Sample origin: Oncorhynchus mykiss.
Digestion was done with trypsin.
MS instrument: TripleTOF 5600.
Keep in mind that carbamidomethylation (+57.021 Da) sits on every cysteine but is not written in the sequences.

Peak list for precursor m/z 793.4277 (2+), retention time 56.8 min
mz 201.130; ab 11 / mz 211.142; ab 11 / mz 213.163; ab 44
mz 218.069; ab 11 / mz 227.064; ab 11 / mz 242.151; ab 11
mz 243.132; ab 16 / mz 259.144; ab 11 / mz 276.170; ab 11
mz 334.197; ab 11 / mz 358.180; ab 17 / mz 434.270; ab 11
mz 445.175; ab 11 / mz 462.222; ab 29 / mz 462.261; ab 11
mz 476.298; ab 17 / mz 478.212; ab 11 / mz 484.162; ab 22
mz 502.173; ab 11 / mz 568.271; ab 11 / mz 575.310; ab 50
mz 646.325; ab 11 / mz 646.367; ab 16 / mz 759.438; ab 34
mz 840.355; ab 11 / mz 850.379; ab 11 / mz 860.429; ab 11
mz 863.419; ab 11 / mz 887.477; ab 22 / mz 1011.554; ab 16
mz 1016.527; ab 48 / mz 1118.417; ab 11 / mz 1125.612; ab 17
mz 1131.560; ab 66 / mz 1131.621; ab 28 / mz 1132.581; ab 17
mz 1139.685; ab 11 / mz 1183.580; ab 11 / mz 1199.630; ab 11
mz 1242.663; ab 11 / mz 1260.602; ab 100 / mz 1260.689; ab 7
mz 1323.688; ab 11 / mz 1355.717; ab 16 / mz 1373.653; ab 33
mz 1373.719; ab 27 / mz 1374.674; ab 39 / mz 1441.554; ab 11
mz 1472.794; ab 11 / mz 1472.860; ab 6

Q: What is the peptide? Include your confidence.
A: IVIEDEQLALGETR 99%

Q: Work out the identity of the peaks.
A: 1260.602 [y11], 1131.560 [y10], 575.310 [y5], 1016.527 [y9], 213.163 [b2], 759.438 [y7], 462.222 [y4], 887.477 [y8], 243.132 [internal IE], 1011.554 [b9], 276.170 [y2], 502.173 [internal EDEQ], 242.151 [internal QL], 259.144 [y2-NH3]

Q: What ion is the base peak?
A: The m/z 1260.602 peak is y11, meaning the last 11 residues (EDEQLALGETR), charge 1+.

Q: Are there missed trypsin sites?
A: No.

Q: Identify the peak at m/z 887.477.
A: It is y8 at m/z 887.477: the last 8 residues (QLALGETR), charge 1+.